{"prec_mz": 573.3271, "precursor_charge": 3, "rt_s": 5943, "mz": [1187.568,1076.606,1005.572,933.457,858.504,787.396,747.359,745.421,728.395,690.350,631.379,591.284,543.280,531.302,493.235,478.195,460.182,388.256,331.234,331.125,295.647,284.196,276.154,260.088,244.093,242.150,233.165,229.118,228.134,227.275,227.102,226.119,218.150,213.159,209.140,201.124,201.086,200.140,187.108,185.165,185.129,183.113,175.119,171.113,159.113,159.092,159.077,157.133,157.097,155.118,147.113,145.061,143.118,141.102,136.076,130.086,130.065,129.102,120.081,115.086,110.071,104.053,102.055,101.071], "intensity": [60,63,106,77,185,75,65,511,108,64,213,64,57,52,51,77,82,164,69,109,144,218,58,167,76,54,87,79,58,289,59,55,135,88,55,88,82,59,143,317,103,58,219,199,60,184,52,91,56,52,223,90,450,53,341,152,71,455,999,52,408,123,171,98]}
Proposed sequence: GLIVSGDAFINGSVGLAK (prob. 90%)
PTMs: none; Mass error: +10.7 ppm; Matched intensity: 62%; Neutral mass: 1716.959 Da
Identified fragments: 120.081 imm(F); 745.421 y8; 129.102 y1-H2O; 143.118 a2; 185.165 internal IV-CO; 147.113 y1; 284.196 b3; 631.379 y7; 171.113 b2; 858.504 y9; 260.088 internal SGD; 388.256 y4; 130.086 y1-NH3; 187.108 internal VS; 218.150 y2; 331.125 internal SGDA; 728.395 y8-NH3; 1005.572 y10; 185.129 internal LA; 157.133 internal LA-CO; 145.061 internal SG; 201.124 y2-NH3; 213.159 internal IV; 244.093 internal GDA; 331.234 y3; 1076.606 y11; 159.113 internal VS-CO; 200.140 y2-H2O; 228.134 internal IN; 157.097 internal VG; 242.150 internal GLA

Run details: The digesting enzyme was trypsin. Ion dissociation was performed by HCD.